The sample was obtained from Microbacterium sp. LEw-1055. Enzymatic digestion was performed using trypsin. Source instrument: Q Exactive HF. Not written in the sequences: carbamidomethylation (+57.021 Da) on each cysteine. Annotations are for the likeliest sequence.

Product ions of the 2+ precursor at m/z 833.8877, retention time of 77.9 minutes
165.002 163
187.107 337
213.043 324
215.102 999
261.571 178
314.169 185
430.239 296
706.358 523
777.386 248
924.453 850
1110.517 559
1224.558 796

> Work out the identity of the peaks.
mz,ion
430.24,y4
777.39,y7 +AFE
924.45,y8 +F
1110.52,y10 +GE
1224.56,y11 +N
215.10,b2 +VD
314.17,b3 +V
187.11,a2

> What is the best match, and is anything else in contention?
VDVENGEFAFETGPR, 99%